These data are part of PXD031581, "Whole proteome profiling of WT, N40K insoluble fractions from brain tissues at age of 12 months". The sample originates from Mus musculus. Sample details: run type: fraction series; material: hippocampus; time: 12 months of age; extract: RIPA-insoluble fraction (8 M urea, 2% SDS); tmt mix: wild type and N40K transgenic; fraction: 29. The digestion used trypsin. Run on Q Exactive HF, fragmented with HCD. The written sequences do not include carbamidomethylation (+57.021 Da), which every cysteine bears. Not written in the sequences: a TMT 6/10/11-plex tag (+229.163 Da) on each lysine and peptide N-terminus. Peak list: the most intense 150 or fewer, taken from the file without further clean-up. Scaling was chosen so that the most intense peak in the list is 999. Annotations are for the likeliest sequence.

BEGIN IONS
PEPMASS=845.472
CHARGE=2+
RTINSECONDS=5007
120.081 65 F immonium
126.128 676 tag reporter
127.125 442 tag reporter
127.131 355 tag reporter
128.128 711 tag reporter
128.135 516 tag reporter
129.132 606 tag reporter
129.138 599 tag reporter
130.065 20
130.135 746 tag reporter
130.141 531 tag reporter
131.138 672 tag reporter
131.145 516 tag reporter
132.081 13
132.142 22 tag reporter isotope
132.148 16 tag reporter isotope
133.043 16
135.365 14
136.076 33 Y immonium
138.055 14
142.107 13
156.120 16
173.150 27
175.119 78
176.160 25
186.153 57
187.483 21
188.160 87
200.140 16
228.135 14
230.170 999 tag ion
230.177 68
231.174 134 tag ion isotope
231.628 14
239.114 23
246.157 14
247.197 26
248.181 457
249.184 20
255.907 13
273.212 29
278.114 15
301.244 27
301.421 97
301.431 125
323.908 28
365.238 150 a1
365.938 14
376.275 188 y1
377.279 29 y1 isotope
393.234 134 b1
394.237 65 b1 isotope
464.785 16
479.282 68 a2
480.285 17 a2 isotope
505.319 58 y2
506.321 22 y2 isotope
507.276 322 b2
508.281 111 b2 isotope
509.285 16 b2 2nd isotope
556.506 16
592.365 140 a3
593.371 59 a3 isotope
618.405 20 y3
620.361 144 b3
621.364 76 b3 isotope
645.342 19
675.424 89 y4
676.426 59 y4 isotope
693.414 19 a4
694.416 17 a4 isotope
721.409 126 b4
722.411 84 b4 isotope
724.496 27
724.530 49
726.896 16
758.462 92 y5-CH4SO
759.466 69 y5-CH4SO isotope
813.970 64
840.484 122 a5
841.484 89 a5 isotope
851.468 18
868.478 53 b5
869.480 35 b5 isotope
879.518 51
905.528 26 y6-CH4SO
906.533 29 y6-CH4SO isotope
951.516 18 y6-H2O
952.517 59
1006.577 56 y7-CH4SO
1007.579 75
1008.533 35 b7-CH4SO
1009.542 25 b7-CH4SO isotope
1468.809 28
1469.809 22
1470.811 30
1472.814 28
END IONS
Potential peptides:
1. YNITFM[Oxidation]GLEK	almost certain
Mods: oxidation on M6
Chemical formula: C72[13C]8H126N14[15N]2O21S
Calculated mass: 1688.9213 Da
Intensity explained: 84%
Cleavages seen: 9 of 9
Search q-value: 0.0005
Protein match: Histone deacetylase 11 (Hdac11, Q91WA3)
Taxon: Mus musculus
Measured neutral mass: 1688.929 Da